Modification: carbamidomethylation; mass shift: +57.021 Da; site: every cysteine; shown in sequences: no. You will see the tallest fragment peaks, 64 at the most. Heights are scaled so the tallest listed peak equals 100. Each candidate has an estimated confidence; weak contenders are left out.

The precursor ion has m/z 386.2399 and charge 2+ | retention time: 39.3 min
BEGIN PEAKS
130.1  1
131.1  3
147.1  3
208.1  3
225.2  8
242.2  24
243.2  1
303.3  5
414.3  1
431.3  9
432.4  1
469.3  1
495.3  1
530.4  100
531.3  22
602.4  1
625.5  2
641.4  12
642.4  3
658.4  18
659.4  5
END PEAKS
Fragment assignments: y(1) at 147.1, b(2)-NH3 at 225.2, b(2) at 242.2, y(3) at 303.3, y(4) at 431.3, y(4) M+1 at 432.4, b(4) at 469.3, y(5) at 530.4, y(5) M+1 at 531.3, b(6) at 625.5, y(6)-NH3 at 641.4, y(6)-NH3 M+1 at 642.4, y(6) at 658.4, y(6) M+1 at 659.4
What it could be:
1. IQVQGVK | confident
Chemical formula: C34H62N10O10
Calculated mass: 770.4650 Da
Cleavages seen: 5 of 6
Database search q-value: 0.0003
Protein: Large ribosomal subunit protein uL24 (rplX, Q6MPB7)
Residues: 35-41
Protein's organism: Bdellovibrio bacteriovorus

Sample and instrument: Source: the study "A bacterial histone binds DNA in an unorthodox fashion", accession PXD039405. The proteins had been digested by trypsin. Fragmentation used: CID. Fragments were measured at unit resolution, so match them within 0.5 m/z.